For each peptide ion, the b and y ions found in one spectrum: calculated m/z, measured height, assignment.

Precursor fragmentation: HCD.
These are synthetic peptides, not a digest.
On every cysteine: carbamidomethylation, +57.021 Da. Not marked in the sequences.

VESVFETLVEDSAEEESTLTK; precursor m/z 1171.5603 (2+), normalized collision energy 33
```
  (147.113,47%) = y1
  (229.118,100%) = b2
  (248.160,46%) = y2
  (549.324,85%) = y5
  (678.367,55%) = y6
  (1338.591,61%) = y12
  (1437.659,46%) = y13
```

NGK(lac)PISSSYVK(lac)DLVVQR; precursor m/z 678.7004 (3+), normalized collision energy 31
```
  (172.072,2%) = b2
  (175.119,44%) = y1
  (291.666,2%) = b5^2
  (303.178,31%) = y2
  (335.182,4%) = b6^2
  (365.216,1%) = y6^2
  (372.188,100%) = b3
  (402.246,56%) = y3
  (422.214,1%) = b8^2
  (465.274,10%) = y7^2
  (469.241,1%) = b4
  (501.314,37%) = y4
  (514.809,6%) = y8^2
  (582.325,12%) = b5
  (614.398,45%) = y5
  (639.856,1%) = y10^2
  (669.357,7%) = b6
  (729.425,84%) = y6
  (831.957,2%) = y14^2
  (843.421,7%) = b8
  (929.541,82%) = y7
  (930.491,1%) = b16^2
  (1006.484,4%) = b9
  (1028.610,20%) = y8
  (1105.552,5%) = b10
  (1191.673,5%) = y9
  (1278.705,6%) = y10
  (1305.668,2%) = b11
  (1365.737,1%) = y11
  (1420.695,1%) = b12
  (1452.769,6%) = y12
  (1533.780,1%) = b13
  (1662.906,1%) = y14
```

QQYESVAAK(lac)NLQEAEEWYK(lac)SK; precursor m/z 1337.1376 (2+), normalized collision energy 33
```
  (147.113,6%) = y1
  (234.145,39%) = y2
  (257.124,70%) = b2
  (420.188,20%) = b3
  (434.261,100%) = y3
  (549.230,15%) = b4
  (597.324,85%) = y4
  (735.331,13%) = b6
  (783.404,62%) = y5
  (806.368,10%) = b7
  (877.405,7%) = b8
  (912.446,49%) = y6
  (1041.489,34%) = y7
  (1112.526,44%) = y8
  (1241.568,36%) = y9
  (1369.627,35%) = y10
  (1482.711,18%) = y11
  (1596.754,41%) = y12
  (1796.870,14%) = y13
  (1867.907,23%) = y14
  (1938.944,25%) = y15
```

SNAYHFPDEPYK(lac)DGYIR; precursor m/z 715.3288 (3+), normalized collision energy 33
```
  (175.119,33%) = y1
  (202.082,17%) = b2
  (273.119,10%) = b3
  (288.203,10%) = y2
  (412.219,8%) = y6^2
  (451.266,6%) = y3
  (508.288,72%) = y4
  (542.277,47%) = y8^2
  (573.242,32%) = b5
  (623.315,100%) = y5
  (720.310,50%) = b6
  (823.431,88%) = y6
  (932.390,17%) = b8
  (986.494,50%) = y7
  (1061.432,40%) = b9
  (1083.547,43%) = y8
  (1212.589,4%) = y9
  (1321.548,7%) = b11
  (1424.669,12%) = y11
```

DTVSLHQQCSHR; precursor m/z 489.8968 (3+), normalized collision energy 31
```
  (156.593,1%) = y2^2
  (175.119,35%) = y1
  (217.082,44%) = b2
  (280.124,4%) = y4^2
  (312.178,3%) = y2
  (316.150,4%) = b3
  (399.210,9%) = y3
  (403.182,1%) = b4
  (408.182,4%) = y6^2
  (455.225,1%) = b8^2
  (476.712,75%) = y7^2
  (516.266,1%) = b5
  (533.254,17%) = y8^2
  (559.241,16%) = y4
  (576.770,100%) = y9^2
  (626.304,67%) = y10^2
  (647.286,1%) = b11^2
  (653.325,1%) = b6
  (676.828,4%) = y11^2
  (687.299,17%) = y5
  (781.384,1%) = b7
  (815.358,30%) = y6
  (952.417,8%) = y7
  (1152.533,1%) = y9
```

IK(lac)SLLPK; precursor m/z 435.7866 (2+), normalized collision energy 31
```
  (147.113,72%) = y1
  (244.166,100%) = y2
  (314.207,39%) = b2
  (357.250,14%) = y3
  (379.245,20%) = y6^2
  (401.239,13%) = b3
  (514.324,65%) = b4
  (557.366,66%) = y5
  (627.408,9%) = b5
  (757.482,85%) = y6
```

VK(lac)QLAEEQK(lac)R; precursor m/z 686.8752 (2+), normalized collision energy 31
```
  (175.119,18%) = y1
  (300.192,100%) = b2
  (375.235,9%) = y2
  (416.712,1%) = y6^2
  (428.250,47%) = b3
  (503.294,16%) = y3
  (537.283,2%) = y8^2
  (541.334,8%) = b4
  (599.819,1%) = b9^2
  (612.372,3%) = b5
  (632.336,26%) = y4
  (637.341,12%) = y9^2
  (741.414,1%) = b6
  (761.379,38%) = y5
  (832.416,85%) = y6
  (945.500,70%) = y7
  (998.515,1%) = b8
  (1073.559,97%) = y8
  (1198.631,1%) = b9
  (1273.675,3%) = y9
```

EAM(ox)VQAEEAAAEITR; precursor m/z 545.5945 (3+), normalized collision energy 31
```
  (175.119,96%) = y1
  (201.087,56%) = b2
  (259.650,2%) = y4^2
  (276.167,33%) = y2
  (295.169,1%) = y5^2
  (348.122,21%) = b3
  (389.251,50%) = y3
  (447.191,22%) = b4
  (518.293,76%) = y4
  (575.249,14%) = b5
  (589.330,100%) = y5
  (646.286,28%) = b6
  (660.367,76%) = y6
  (731.405,48%) = y7
  (775.329,12%) = b7
  (860.447,21%) = y8
  (904.372,15%) = b8
  (975.409,5%) = b9
  (989.490,3%) = y9
  (1060.527,3%) = y10
  (1246.526,2%) = b12
```

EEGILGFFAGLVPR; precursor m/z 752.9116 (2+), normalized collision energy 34
```
  (175.119,8%) = y1
  (259.092,8%) = b2
  (272.172,21%) = y2
  (316.114,26%) = b3
  (371.240,7%) = y3
  (429.198,7%) = b4
  (484.324,2%) = y4
  (541.346,13%) = y5
  (612.383,18%) = y6
  (759.451,26%) = y7
  (906.520,20%) = y8
  (963.541,100%) = y9
  (1076.625,78%) = y10
  (1189.709,4%) = y11
  (1246.731,12%) = y12
```

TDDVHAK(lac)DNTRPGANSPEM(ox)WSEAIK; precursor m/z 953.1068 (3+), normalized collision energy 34
```
  (147.113,58%) = y1
  (217.082,28%) = b2
  (260.197,50%) = y2
  (331.234,48%) = y3
  (332.109,100%) = b3
  (547.309,31%) = y5
  (568.236,71%) = b5
  (639.273,55%) = b6
  (663.308,20%) = b11^2
  (839.389,25%) = b7
  (876.401,47%) = b16^2
  (895.431,21%) = y16^2
  (954.416,27%) = b8
  (989.448,43%) = b18^2
  (1062.966,50%) = b19^2
  (1145.542,64%) = y20^2
  (1214.072,22%) = y21^2
  (1325.608,32%) = b11
```